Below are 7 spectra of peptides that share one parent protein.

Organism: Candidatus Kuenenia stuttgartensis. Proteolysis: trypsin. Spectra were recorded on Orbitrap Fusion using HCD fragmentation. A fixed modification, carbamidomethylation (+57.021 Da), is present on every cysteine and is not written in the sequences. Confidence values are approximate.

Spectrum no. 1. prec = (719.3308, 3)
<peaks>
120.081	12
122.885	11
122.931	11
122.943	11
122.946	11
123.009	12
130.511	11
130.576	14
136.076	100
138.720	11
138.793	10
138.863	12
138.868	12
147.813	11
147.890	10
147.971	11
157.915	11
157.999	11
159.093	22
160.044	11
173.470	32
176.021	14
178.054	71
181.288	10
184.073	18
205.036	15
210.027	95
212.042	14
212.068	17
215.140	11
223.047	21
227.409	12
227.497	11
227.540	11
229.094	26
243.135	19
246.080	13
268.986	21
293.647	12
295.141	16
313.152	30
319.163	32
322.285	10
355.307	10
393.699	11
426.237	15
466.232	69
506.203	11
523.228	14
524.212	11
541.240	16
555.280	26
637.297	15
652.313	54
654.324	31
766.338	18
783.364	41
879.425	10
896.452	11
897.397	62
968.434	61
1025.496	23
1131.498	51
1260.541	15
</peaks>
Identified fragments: 319.163 (y3 +GDK) | 466.232 (y4 +F) | 652.313 (y5 +W) | 897.397 (y7 +NM) | 968.434 (y8 +A) | 1131.498 (y9 +Y) | 1260.541 (y10 +E) | 229.094 (b2 +NN) | 541.240 (b5 +PSQ) | 654.324 (b6 +I) | 783.364 (b7 +E) | 896.452 (b8 +L) | 1025.496 (b9 +E) | 212.068 (b2-NH3) | 523.228 (b5-H2O) | 524.212 (b5-NH3) | 637.297 (b6-NH3) | 766.338 (b7-NH3) | 879.425 (b8-NH3) | 215.140 (int(IE-CO)) | 243.135 (int(IE)) | 295.141 (int(PSQ-H2O)) | 313.152 (int(PSQ)) | 426.237 (int(PSQI)) | 506.203 (int(WFGD)) | 555.280 (int(PSQIE)) | 120.081 (F immonium) | 136.076 (Y immonium) | 159.093 (W immonium)
Shortlist: {"NNPSQIELEYANMWFGDK": "firm, 99%"}

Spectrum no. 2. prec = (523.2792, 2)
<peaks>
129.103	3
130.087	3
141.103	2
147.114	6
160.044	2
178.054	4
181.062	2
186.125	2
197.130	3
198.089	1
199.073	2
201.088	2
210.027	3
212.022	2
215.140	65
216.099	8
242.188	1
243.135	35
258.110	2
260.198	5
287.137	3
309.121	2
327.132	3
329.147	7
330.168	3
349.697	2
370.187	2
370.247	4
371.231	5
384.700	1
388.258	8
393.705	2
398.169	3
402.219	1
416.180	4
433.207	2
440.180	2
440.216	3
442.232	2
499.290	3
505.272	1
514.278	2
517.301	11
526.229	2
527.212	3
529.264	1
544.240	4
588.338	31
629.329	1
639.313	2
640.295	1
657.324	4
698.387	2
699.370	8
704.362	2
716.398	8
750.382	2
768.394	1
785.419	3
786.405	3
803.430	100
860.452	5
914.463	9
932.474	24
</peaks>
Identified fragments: 147.114 (y1 +K) | 260.198 (y2 +L) | 388.258 (y3 +Q) | 517.301 (y4 +E) | 588.338 (y5 +A) | 716.398 (y6 +Q) | 803.430 (y7 +S) | 402.219 (y7++) | 932.474 (y8 +E) | 243.135 (b2 +LE) | 330.168 (b3 +S) | 529.264 (b5 +QA) | 129.103 (y1-H2O) | 130.087 (y1-NH3) | 242.188 (y2-H2O) | 370.247 (y3-H2O) | 371.231 (y3-NH3) | 499.290 (y4-H2O) | 698.387 (y6-H2O) | 699.370 (y6-NH3) | 349.697 (y6-H2O++) | 785.419 (y7-H2O) | 786.405 (y7-NH3) | 393.705 (y7-NH3++) | 914.463 (y8-H2O) | 440.216 (b4-H2O) | 640.295 (b6-H2O) | 215.140 (a2) | 514.278 (p-H2O++) | 198.089 (int(SQ-H2O)) | 201.088 (int(AE)) | 216.099 (int(SQ)) | 258.110 (int(EQ)) | 287.137 (int(SQA)) | 329.147 (int(QAE)) | 416.180 (int(ESQA)) | 442.232 (int(AEQL))
Shortlist: {"LESQAEQLK": "firm, 99%"}

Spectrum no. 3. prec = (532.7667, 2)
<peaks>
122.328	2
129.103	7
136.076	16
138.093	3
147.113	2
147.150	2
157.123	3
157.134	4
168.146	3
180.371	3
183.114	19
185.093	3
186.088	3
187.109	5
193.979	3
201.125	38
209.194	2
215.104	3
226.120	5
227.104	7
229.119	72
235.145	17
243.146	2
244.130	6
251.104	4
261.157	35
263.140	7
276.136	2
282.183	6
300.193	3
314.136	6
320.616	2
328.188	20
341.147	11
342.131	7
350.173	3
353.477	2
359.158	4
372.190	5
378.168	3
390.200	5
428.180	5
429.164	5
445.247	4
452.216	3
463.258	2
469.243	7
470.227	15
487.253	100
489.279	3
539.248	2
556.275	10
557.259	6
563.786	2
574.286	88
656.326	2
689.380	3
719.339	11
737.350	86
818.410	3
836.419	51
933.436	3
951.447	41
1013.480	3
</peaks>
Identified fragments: 147.113 (y1 +K) | 261.157 (y2 +N) | 390.200 (y3 +E) | 487.253 (y4 +P) | 244.130 (y4++) | 574.286 (y5 +S) | 737.350 (y6 +Y) | 836.419 (y7 +V) | 951.447 (y8 +D) | 229.119 (b2 +LD) | 328.188 (b3 +V) | 129.103 (y1-H2O) | 243.146 (y2-H2O) | 372.190 (y3-H2O) | 469.243 (y4-H2O) | 470.227 (y4-NH3) | 556.275 (y5-H2O) | 557.259 (y5-NH3) | 719.339 (y6-H2O) | 818.410 (y7-H2O) | 933.436 (y8-H2O) | 201.125 (a2) | 300.193 (a3) | 185.093 (int(SP)) | 187.109 (int(DV-CO)) | 215.104 (int(DV)) | 227.104 (int(PE)) | 235.145 (int(VY-CO)) | 251.104 (int(YS)) | 263.140 (int(VY)) | 314.136 (int(SPE)) | 341.147 (int(PEN)) | 350.173 (int(VYS)) | 378.168 (int(DVY)) | 428.180 (int(SPEN)) | 136.076 (Y immonium)
Shortlist: {"LDVYSPENK": "firm, 99%"}

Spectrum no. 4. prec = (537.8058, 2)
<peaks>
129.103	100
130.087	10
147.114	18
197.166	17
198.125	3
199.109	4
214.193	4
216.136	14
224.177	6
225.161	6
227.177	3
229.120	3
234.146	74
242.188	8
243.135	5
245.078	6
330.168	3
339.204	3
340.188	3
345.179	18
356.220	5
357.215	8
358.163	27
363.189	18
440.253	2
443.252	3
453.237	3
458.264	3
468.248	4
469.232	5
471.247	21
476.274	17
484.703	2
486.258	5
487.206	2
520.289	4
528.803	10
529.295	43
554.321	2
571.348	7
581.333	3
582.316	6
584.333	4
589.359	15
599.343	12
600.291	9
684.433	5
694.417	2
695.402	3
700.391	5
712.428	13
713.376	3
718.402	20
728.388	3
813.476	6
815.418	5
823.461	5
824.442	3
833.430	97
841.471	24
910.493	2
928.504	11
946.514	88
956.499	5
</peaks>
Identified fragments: 147.114 (y1 +K) | 234.146 (y2 +S) | 363.189 (y3 +E) | 476.274 (y4 +L) | 589.359 (y5 +L) | 718.402 (y6 +E) | 833.430 (y7 +D) | 946.514 (y8 +L) | 242.188 (b2 +KL) | 357.215 (b3 +D) | 486.258 (b4 +E) | 599.343 (b5 +L) | 712.428 (b6 +L) | 841.471 (b7 +E) | 928.504 (b8 +S) | 129.103 (y1-H2O) | 130.087 (y1-NH3) | 216.136 (y2-H2O) | 345.179 (y3-H2O) | 458.264 (y4-H2O) | 571.348 (y5-H2O) | 700.391 (y6-H2O) | 815.418 (y7-H2O) | 224.177 (b2-H2O) | 225.161 (b2-NH3) | 339.204 (b3-H2O) | 340.188 (b3-NH3) | 468.248 (b4-H2O) | 469.232 (b4-NH3) | 581.333 (b5-H2O) | 582.316 (b5-NH3) | 694.417 (b6-H2O) | 695.402 (b6-NH3) | 823.461 (b7-H2O) | 824.442 (b7-NH3) | 910.493 (b8-H2O) | 214.193 (a2) | 684.433 (a6) | 813.476 (a7) | 528.803 (p-H2O++) | 529.295 (p-NH3++) | 227.177 (int(LL)) | 229.120 (int(LD)) | 243.135 (int(EL)) | 245.078 (int(DE)) | 330.168 (int(LES)) | 356.220 (int(ELL)) | 358.163 (int(LDE)) | 443.252 (int(LLES)) | 471.247 (int(LDEL))
Shortlist: {"KLDELLESK": "firm, 99%"}

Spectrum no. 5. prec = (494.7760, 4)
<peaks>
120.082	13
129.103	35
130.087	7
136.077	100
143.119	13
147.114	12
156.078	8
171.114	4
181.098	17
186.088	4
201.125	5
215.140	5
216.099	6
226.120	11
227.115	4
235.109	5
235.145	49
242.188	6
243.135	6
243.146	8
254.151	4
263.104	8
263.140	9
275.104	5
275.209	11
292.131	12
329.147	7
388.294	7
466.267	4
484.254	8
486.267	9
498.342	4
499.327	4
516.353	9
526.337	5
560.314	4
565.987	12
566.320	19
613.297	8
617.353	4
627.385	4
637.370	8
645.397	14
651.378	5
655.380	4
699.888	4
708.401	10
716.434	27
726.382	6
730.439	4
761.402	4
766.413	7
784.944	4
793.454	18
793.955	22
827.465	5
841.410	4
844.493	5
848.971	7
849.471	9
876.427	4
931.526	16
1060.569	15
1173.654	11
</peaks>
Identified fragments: 147.114 (y1 +K) | 275.209 (y2 +K) | 388.294 (y3 +L) | 516.353 (y4 +Q) | 645.397 (y5 +E) | 716.434 (y6 +A) | 844.493 (y7 +Q) | 931.526 (y8 +S) | 466.267 (y8++) | 1060.569 (y9 +E) | 1173.654 (y10 +L) | 651.378 (y11++ +K) | 708.401 (y12++ +N) | 793.454 (y14++ +GI) | 263.140 (b2 +VY) | 129.103 (y1-H2O) | 130.087 (y1-NH3) | 498.342 (y4-H2O) | 499.327 (y4-NH3) | 627.385 (y5-H2O) | 827.465 (y7-NH3) | 699.888 (y12-NH3++) | 784.944 (y14-NH3++) | 848.971 (y15-NH3++) | 235.145 (a2) | 143.119 (int(GI-CO)) | 171.114 (int(GI)) | 186.088 (int(QG)) | 215.140 (int(LE-CO)) | 216.099 (int(SQ)) | 242.188 (int(KL)) | 243.135 (int(LE)) | 243.146 (int(NK)) | 292.131 (int(YQ)) | 329.147 (int(QAE)) | 136.077 (Y immonium) | 793.955 (y14++ iso1) | 849.471 (y15-NH3++ iso1)
Shortlist: {"VYQGINKLESQAEQLKK": "firm, 99%"}

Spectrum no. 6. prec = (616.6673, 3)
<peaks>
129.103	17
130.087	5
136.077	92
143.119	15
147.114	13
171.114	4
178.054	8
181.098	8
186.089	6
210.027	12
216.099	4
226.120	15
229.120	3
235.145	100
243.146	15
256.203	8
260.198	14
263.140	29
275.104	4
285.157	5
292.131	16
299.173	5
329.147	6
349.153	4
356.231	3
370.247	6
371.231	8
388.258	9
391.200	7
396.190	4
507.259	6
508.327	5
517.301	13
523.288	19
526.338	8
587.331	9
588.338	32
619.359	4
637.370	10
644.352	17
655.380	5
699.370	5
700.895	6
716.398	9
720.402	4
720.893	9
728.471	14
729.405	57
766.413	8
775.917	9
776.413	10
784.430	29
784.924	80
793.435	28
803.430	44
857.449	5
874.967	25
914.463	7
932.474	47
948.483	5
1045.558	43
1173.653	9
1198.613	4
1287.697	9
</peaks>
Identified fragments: 147.114 (y1 +K) | 260.198 (y2 +L) | 388.258 (y3 +Q) | 517.301 (y4 +E) | 588.338 (y5 +A) | 716.398 (y6 +Q) | 932.474 (y8 +ES) | 1173.653 (y10 +KL) | 587.331 (y10++) | 1287.697 (y11 +N) | 644.352 (y11++) | 700.895 (y12++ +I) | 729.405 (y13++ +G) | 793.435 (y14++ +Q) | 874.967 (y15++ +Y) | 263.140 (b2 +VY) | 391.200 (b3 +Q) | 523.288 (b9++) | 129.103 (y1-H2O) | 130.087 (y1-NH3) | 370.247 (y3-H2O) | 371.231 (y3-NH3) | 699.370 (y6-NH3) | 914.463 (y8-H2O) | 720.402 (y13-H2O++) | 720.893 (y13-NH3++) | 784.430 (y14-H2O++) | 784.924 (y14-NH3++) | 235.145 (a2) | 143.119 (int(GI-CO)) | 171.114 (int(GI)) | 186.089 (int(QG)) | 216.099 (int(SQ)) | 243.146 (int(NK)) | 285.157 (int(GIN)) | 292.131 (int(YQ)) | 299.173 (int(QGI)) | 329.147 (int(QAE)) | 349.153 (int(YQG)) | 356.231 (int(INK)) | 136.077 (Y immonium)
Shortlist: {"VYQGINKLESQAEQLK": "firm, 99%"}

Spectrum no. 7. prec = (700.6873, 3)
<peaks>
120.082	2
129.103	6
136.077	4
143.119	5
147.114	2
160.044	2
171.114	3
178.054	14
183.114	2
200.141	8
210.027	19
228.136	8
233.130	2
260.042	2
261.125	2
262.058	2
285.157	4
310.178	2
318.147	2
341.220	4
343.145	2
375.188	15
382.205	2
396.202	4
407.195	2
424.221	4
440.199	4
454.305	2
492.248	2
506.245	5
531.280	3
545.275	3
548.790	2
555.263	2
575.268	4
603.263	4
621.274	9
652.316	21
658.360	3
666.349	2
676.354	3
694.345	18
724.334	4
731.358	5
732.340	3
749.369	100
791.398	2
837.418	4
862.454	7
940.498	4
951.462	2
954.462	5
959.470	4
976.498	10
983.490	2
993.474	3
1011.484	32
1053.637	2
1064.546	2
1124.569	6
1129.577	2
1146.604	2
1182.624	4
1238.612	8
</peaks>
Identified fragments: 147.114 (y1 +K) | 310.178 (y2 +Y) | 424.221 (y3 +N) | 555.263 (y4 +M) | 652.316 (y5 +P) | 749.369 (y6 +P) | 375.188 (y6++) | 862.454 (y7 +L) | 976.498 (y8 +N) | 1146.604 (y10 +GI) | 531.280 (b5) | 694.345 (b6 +Y) | 791.398 (b7 +P) | 396.202 (b7++) | 954.462 (b8 +Y) | 1011.484 (b9 +G) | 506.245 (b9++) | 1124.569 (b10 +I) | 1238.612 (b11 +N) | 676.354 (b12++ +L) | 129.103 (y1-H2O) | 407.195 (y3-NH3) | 318.147 (y5-NH3++) | 732.340 (y6-NH3) | 959.470 (y8-NH3) | 1129.577 (y10-NH3) | 993.474 (b9-H2O) | 666.349 (a6) | 983.490 (a9) | 143.119 (int(GI-CO)) | 171.114 (int(GI)) | 200.141 (int(IN-CO)) | 228.136 (int(IN)) | 233.130 (int(YP-CO)) | 261.125 (int(YP)) | 285.157 (int(GIN)) | 341.220 (int(INL)) | 343.145 (int(PMN)) | 440.199 (int(PPMN)) | 545.275 (int(PYGIN)) | 603.263 (int(PPMNY)) | 658.360 (int(PYGINL)) | 136.077 (Y immonium)
Shortlist: {"SSLKDYPYGINLPPMNYK": "firm, 99%"}

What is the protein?
Putative hydroxylamine oxidoreductase hao (hao, Q1Q5N7, Kuenenia stuttgartiensis).

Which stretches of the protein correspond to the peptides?
SSLKDYPYGINLPPMNYK (345-362), LDVYSPENK (363-371), NNPSQIELEYANMWFGDK (482-499), VYQGINKLESQAEQLK (522-537), VYQGINKLESQAEQLKK (522-538), LESQAEQLK (529-537), KLDELLESK (541-549).

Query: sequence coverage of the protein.
Sequence coverage: 71/584 residues, 12%.